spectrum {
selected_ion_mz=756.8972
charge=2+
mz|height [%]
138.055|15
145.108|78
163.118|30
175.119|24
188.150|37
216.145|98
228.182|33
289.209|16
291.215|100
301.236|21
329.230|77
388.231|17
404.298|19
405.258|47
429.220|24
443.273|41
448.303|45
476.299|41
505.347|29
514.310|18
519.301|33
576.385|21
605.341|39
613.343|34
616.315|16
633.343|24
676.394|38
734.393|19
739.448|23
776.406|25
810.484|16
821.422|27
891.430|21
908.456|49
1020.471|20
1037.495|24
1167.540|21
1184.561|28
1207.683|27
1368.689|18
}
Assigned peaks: y1 +K[iTRAQ4plex] = 291.22, y2 +N = 405.26, y3 +N = 519.30, y4 +N = 633.34, y5 +T = 734.39, y6 +S = 821.42, y7 +S = 908.46, y8 +E = 1037.50, y9 +F = 1184.56, b1 +[iTRAQ4plex]-A = 216.15, b2 +L = 329.23, b3 +F = 476.30, b4 +E = 605.34, y2-NH3 = 388.23, y4-NH3 = 616.32, y7-NH3 = 891.43, y8-NH3 = 1020.47, y9-NH3 = 1167.54, a1 = 188.15, a2 = 301.24, a3 = 448.30, cleaved tag = 145.11
Shortlist:
1) [iTRAQ4plex]-ALFESSTNNNK[iTRAQ4plex] | 0.99
Molecular formula: C59[13C]6H105N17[15N]2O22; Precursor mass error: -1.7 ppm; Cleavages seen: 10 of 10; Protein match: Unconventional myosin-VI (Myo6, Q64331); Order taken from the database: none

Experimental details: The sample is from Mus musculus. Recorded for this sample: material: sperm; itraq mix: Cmtm4 knockout and wild type. The protease here was trypsin. Data were collected on Q Exactive.